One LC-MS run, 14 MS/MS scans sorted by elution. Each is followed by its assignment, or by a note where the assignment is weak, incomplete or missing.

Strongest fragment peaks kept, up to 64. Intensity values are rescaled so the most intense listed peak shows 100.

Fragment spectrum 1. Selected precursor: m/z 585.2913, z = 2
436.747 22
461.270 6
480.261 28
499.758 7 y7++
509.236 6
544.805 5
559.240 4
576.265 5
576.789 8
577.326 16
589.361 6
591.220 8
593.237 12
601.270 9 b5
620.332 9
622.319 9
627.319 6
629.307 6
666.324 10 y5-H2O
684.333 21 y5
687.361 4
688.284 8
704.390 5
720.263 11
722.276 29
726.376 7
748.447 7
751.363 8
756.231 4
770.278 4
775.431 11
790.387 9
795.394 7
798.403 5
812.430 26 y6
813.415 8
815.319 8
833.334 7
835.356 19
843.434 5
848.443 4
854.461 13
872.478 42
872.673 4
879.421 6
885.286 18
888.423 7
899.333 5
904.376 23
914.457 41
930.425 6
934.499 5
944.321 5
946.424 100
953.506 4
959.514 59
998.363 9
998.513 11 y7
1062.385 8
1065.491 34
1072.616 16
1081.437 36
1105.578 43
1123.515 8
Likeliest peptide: GNWKDKFM[Oxidation]K
ID confidence: 0.90
Monoisotopic mass: 1168.5699 Da
Organism: Homo sapiens
Precursor neutral mass: 1168.568 Da
Order not shown by the fragments: G1-N2, K6-K9

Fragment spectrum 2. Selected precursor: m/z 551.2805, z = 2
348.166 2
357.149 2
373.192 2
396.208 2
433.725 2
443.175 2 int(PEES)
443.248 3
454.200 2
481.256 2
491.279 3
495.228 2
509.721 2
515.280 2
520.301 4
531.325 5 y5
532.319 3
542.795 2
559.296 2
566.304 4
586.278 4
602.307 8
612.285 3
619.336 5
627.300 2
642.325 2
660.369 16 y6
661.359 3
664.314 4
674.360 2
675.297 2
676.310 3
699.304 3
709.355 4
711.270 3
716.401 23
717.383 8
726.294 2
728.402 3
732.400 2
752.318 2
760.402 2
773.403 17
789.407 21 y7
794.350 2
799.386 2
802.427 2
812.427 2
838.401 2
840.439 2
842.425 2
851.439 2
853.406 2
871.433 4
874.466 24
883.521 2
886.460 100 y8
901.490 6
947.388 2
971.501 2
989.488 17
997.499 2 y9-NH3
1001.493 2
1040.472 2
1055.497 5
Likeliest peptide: SQPEESVGLR
ID confidence: 0.90
Monoisotopic mass: 1100.5462 Da
Organism: Homo sapiens
Precursor neutral mass: 1100.546 Da
Order not shown by the fragments: S1-Q2, S6-R10

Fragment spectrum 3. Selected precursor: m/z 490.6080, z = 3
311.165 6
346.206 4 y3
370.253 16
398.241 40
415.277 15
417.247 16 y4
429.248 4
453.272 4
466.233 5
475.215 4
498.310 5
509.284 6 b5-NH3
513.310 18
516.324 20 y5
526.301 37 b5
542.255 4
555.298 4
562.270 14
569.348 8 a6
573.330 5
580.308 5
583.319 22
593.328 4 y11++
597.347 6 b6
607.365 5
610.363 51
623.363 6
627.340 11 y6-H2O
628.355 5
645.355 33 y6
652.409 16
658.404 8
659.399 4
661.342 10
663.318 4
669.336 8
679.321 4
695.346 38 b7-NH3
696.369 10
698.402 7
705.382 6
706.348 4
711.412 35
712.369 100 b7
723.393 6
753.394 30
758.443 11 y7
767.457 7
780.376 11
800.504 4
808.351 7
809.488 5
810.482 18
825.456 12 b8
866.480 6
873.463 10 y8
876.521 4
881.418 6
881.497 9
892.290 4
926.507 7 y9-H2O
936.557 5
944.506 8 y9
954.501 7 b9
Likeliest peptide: RAGLQADLEVAAQK
ID confidence: 0.99
Monoisotopic mass: 1468.7998 Da
Organism: Homo sapiens
Precursor neutral mass: 1468.802 Da
Order not shown by the fragments: R1-G3, L4-Q5, A12-K14

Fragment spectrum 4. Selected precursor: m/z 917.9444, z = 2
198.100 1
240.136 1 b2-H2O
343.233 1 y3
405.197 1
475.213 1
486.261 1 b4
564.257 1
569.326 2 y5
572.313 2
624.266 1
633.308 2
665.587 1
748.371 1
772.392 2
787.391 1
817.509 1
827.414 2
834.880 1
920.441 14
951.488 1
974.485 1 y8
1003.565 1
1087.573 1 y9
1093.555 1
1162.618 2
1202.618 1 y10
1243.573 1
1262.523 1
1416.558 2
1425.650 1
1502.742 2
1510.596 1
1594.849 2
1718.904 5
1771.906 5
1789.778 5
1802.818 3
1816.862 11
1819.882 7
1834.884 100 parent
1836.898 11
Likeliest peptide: EKDIM[Oxidation]DLYNQPEPVK
ID confidence: 0.90
Monoisotopic mass: 1833.8819 Da
Organism: Homo sapiens
Precursor neutral mass: 1833.874 Da
Order not shown by the fragments: E1-I4, Y8-Q10, P11-E12, P13-K15

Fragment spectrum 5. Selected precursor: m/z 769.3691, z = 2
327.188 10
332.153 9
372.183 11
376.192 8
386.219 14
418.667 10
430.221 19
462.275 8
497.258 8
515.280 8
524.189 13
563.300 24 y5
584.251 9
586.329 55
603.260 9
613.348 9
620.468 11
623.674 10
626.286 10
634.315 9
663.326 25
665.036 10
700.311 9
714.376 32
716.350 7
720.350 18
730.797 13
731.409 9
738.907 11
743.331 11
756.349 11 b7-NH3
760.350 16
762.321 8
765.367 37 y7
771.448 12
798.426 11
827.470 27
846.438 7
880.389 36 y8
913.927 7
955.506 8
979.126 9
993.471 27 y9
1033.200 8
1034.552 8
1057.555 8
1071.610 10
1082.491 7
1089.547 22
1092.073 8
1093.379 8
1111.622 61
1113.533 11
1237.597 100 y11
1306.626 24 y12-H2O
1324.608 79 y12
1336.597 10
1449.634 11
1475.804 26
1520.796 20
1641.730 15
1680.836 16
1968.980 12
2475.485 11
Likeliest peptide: VNSPFLDSDSSLEK
ID confidence: 0.90
Monoisotopic mass: 1536.7308 Da
Organism: Homo sapiens
Precursor neutral mass: 1536.724 Da
Order not shown by the fragments: V1-N2, P4-F5, S8-D9, S10-K14

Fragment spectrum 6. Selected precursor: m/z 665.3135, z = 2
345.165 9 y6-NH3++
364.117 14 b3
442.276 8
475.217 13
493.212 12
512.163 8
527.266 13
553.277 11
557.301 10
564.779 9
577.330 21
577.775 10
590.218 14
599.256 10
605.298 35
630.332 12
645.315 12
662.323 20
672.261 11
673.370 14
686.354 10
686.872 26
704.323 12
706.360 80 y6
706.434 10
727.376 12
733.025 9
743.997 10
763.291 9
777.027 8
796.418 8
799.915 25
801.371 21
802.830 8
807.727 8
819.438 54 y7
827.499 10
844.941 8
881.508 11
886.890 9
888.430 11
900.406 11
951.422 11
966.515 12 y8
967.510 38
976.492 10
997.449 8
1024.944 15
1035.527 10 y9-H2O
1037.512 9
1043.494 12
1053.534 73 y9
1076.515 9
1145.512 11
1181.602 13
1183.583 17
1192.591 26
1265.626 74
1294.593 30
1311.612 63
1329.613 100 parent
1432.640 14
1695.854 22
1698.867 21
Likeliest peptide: M[Oxidation]ESFLTLESEK
ID confidence: 0.90
Monoisotopic mass: 1328.6170 Da
Organism: Homo sapiens
Precursor neutral mass: 1328.612 Da
Order not shown by the fragments: M1-E2, T6-K11

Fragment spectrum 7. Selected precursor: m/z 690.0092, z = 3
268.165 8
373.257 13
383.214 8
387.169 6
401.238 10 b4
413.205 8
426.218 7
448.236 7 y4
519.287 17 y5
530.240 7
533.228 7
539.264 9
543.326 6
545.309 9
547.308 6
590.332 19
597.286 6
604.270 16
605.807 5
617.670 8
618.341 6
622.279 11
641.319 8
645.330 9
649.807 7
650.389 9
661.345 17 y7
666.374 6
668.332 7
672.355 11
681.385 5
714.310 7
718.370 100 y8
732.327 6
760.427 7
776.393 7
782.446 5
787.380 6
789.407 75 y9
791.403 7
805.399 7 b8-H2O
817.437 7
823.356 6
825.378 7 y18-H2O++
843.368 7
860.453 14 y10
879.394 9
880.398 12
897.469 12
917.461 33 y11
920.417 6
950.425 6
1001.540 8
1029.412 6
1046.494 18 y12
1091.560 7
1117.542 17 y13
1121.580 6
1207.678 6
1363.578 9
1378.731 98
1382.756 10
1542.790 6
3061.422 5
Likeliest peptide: SSLIFSTSQAEGAAGAAAATEK
ID confidence: 0.90
Monoisotopic mass: 2067.0120 Da
Organism: Homo sapiens
Precursor neutral mass: 2067.006 Da
Order not shown by the fragments: S1-I4, F5-Q9, A19-K22

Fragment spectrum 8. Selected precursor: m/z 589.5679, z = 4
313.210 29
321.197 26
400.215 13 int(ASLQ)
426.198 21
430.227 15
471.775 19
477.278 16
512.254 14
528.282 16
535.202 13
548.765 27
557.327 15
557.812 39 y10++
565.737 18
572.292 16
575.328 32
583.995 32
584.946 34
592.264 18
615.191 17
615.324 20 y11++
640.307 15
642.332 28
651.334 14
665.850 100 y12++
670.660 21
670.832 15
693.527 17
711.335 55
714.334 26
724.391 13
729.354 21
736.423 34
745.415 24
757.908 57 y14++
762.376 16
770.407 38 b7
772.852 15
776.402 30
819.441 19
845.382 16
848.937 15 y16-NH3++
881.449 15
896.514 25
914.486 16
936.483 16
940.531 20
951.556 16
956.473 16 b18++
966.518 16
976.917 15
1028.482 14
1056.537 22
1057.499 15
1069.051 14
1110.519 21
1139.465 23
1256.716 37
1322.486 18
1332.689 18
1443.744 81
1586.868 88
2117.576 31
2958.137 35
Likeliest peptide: KQNASLQAAITDAEQRGELALK
ID confidence: 0.90
Monoisotopic mass: 2354.2554 Da
Organism: Homo sapiens
Precursor neutral mass: 2354.242 Da
Order not shown by the fragments: K1-Q7, A9-I10, A13-E18, L19-K22

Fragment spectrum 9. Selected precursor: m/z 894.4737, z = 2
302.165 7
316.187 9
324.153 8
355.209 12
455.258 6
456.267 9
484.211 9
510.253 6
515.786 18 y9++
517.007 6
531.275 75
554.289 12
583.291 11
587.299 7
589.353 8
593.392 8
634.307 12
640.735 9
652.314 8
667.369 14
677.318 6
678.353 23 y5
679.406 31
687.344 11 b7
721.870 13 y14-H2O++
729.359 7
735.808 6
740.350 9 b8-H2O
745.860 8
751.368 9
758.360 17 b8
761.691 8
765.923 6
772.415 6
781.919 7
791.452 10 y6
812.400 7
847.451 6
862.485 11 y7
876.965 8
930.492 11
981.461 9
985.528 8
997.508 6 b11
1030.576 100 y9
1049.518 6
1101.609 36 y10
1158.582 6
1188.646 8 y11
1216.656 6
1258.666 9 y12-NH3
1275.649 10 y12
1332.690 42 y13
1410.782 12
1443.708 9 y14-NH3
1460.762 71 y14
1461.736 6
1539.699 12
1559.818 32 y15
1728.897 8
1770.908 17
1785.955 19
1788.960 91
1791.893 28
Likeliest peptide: EVVQGSSAPAALFPTWK
ID confidence: 0.99
Monoisotopic mass: 1786.9254 Da
Organism: Homo sapiens
Precursor neutral mass: 1786.933 Da
Order not shown by the fragments: E1-V2, P9-A10, F13-K17

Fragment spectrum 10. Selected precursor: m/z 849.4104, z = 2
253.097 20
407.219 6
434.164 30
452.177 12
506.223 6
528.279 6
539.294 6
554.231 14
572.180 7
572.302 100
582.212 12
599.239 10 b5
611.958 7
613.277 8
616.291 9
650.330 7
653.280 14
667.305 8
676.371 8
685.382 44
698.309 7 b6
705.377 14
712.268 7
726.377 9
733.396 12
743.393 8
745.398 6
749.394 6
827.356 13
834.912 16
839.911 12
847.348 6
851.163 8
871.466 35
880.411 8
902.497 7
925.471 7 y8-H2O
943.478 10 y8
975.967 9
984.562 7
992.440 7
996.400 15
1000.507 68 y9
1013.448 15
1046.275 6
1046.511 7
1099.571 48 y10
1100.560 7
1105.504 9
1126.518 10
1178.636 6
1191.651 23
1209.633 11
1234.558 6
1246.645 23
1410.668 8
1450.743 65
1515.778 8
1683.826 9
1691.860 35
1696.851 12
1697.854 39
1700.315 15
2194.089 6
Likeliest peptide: EGPWEVGGRSEHVMK
ID confidence: 0.60
Also possible: other (0.40)
Precursor neutral mass: 1696.806 Da

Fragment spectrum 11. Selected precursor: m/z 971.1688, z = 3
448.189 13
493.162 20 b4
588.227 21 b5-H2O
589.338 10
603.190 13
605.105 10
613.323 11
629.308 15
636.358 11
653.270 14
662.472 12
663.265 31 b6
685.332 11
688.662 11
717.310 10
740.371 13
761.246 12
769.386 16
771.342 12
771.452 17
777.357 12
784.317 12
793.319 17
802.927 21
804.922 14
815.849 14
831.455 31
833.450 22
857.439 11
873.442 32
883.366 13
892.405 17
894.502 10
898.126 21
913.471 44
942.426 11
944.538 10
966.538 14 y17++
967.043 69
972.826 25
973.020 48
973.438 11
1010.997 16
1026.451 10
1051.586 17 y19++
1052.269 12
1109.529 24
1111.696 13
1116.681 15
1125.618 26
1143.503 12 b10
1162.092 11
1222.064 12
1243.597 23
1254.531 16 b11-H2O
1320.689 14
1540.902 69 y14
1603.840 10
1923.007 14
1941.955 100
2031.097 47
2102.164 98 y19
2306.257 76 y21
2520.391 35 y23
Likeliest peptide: DM[Oxidation]ETIGFAVYEVPPELVGQPAVHLKR
ID confidence: 0.90
Monoisotopic mass: 2910.4950 Da
Organism: Homo sapiens
Precursor neutral mass: 2910.485 Da
Order not shown by the fragments: D1-E3, A8-V9, E11-V12, P13-R26

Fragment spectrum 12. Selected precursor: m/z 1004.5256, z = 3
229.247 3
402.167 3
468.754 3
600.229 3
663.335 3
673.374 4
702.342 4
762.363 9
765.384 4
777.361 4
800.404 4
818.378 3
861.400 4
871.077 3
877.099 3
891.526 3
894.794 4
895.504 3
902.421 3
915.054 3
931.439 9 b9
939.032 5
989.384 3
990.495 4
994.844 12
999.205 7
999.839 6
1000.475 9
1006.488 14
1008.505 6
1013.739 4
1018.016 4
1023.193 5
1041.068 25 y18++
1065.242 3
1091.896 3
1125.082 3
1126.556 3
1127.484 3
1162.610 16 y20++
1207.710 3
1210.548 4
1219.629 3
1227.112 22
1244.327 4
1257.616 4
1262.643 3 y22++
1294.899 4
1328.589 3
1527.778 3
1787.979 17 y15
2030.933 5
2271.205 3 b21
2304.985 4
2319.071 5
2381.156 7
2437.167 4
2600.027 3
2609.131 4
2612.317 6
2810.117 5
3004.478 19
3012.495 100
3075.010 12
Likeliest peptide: SLLSSAENEPPVPLVSNWRPPQPINNR
ID confidence: 0.60
Also possible: other (0.40)
Precursor neutral mass: 3010.555 Da

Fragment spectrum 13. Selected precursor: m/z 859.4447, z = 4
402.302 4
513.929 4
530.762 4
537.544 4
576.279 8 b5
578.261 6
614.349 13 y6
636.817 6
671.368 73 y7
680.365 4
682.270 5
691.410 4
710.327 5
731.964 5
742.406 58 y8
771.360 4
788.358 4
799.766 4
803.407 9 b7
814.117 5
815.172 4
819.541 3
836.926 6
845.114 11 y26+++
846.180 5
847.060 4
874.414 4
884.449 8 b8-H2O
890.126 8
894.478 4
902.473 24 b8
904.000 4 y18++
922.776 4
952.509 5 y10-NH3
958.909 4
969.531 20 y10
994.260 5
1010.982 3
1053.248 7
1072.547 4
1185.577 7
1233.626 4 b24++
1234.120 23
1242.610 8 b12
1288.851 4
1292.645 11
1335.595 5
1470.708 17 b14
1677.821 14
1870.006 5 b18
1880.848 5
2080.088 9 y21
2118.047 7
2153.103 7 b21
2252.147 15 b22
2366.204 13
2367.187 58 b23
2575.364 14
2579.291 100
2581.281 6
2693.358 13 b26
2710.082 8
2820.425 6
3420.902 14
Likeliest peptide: KQGFDLNVPGGEIDASLKAPDVDVNIAGPDAALK
ID confidence: 0.90
Monoisotopic mass: 3433.7729 Da
Organism: Homo sapiens
Precursor neutral mass: 3433.750 Da
Order not shown by the fragments: K1-D5, L6-N7, P9-E12, A15-S16, L17-K18, A19-D21, N25-I26, P29-K34

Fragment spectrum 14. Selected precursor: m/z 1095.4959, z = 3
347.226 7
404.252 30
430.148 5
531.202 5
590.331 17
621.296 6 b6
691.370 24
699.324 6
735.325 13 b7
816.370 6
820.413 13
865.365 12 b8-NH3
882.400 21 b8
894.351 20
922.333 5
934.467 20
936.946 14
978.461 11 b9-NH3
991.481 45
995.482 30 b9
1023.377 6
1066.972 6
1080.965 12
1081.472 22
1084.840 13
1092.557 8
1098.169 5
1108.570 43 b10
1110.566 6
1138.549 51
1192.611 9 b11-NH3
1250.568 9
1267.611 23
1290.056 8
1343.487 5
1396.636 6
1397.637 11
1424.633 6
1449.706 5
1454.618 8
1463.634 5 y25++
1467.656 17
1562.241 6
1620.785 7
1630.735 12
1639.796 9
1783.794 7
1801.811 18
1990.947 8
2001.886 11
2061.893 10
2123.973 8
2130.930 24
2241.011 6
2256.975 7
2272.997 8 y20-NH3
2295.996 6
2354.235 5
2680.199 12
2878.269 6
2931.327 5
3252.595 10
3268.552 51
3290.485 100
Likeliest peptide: SGTIFDNFLITDDEEYADNFGKATWGETK
ID confidence: 0.60
Also possible: other (0.40)
Precursor neutral mass: 3283.466 Da

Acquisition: Species of origin: Homo sapiens. Sample details: material: esophageal biopsy. Proteins were cut into peptides with trypsin. Instrument used: timsTOF Pro 2.